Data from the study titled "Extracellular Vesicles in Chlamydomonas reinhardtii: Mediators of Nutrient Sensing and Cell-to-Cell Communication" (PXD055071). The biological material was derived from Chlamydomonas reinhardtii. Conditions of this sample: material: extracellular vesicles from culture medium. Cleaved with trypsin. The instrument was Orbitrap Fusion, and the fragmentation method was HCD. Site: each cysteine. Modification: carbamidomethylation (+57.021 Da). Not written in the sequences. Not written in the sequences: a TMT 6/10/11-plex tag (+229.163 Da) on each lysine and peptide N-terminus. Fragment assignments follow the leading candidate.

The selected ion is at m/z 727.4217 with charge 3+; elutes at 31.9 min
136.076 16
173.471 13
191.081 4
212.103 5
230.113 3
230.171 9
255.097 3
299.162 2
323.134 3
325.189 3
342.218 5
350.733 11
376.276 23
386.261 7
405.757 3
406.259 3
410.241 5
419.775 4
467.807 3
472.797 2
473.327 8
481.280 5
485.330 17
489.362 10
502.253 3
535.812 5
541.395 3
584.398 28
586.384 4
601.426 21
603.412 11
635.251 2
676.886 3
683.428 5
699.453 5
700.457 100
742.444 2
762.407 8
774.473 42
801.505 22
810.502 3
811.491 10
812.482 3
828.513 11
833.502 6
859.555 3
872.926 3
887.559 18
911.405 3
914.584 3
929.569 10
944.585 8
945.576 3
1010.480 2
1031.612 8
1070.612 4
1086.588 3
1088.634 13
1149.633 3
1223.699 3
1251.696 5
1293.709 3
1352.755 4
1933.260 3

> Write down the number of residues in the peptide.
Residues: 16.

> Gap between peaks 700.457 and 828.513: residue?
Delta = 128.056; match: glutamine (Q) (residue mass 128.059).

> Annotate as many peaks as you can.
136.076 Y immonium; 212.103 int PN; 230.113 int TQ; 230.171 intact tag; 325.189 int PNL; 342.218 y4-NH3++; 350.733 y4++; 376.276 y1+; 386.261 b2+; 485.330 b3+; 489.362 y2+; 584.398 b4+; 586.384 y3-NH3+; 683.428 y4-NH3+; 700.457 y4+; 774.473 b5+; 811.491 y5-NH3+; 828.513 y5+; 887.559 b6+; 929.569 y6+; 944.585 b7+; 1031.612 b8+; 1070.612 b9-H2O+; 1088.634 b9+; 1223.699 a10+; 1251.696 b10+; 1293.709 y10+; 1352.755 b11+

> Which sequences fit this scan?
GVVVW(kyn)IGSGYTQPNLK
Conf.: 0.90

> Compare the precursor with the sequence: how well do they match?
The error is +1.2 ppm relative to the theoretical m/z of 727.4208.